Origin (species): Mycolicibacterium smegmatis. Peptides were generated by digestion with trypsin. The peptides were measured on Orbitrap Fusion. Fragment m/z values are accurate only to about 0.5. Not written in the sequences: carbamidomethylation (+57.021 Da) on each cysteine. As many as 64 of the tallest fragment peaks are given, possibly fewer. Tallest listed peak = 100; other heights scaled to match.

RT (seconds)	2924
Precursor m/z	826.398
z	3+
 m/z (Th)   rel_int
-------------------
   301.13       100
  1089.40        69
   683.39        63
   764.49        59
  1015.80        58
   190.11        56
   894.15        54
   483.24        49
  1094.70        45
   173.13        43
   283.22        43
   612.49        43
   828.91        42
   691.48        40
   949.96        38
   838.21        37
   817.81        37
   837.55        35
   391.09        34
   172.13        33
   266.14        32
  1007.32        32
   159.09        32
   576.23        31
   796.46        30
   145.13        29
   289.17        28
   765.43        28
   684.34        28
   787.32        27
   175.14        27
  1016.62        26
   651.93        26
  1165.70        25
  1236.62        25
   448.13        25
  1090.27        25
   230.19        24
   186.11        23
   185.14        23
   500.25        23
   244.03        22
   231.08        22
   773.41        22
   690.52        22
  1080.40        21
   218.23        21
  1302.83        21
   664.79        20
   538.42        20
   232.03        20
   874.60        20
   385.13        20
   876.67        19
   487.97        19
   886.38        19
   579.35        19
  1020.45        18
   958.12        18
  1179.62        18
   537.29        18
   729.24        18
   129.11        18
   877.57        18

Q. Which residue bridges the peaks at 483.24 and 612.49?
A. The difference is 129.25, which corresponds to glutamate (E), residue mass 129.04.

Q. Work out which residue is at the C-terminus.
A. Lysine (K)

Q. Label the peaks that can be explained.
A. 218.23 y2 +AK | 289.17 y3 +A | 483.24 y5 +GH | 612.49 y6 +E | 683.39 y7 +A | 796.46 y8 +I | 1094.70 y11 +GQL | 1165.70 y12 +A | 1302.83 y13 +H | 651.93 y13^2 | 837.55 y16^2 +EQN | 894.15 y17^2 +I | 958.12 y18^2 +Q | 1015.80 y19^2 +D | 1089.40 y20^2 +F | 173.13 b2 +DG | 301.13 b3 +Q | 448.13 b4 +F | 129.11 y1-18 | 787.32 b7-17 | 145.13 a2 or y3^2 | 684.34 y7 13C

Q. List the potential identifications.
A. DGQFDQIEQNHAGQLIAEGHAAK
Estimated confidence: 99%

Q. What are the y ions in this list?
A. y2, y3, y5, y6, y7, y8, y11, y12, y13, y16, y17, y18, y19 and y20.

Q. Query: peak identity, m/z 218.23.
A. m/z 218.23 is y2: the last 2 residues (AK), charge 1+.

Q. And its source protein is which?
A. Acyl-CoA dehydrogenase FadE6 (fadE6, I7FDS5), residues 619 to 641.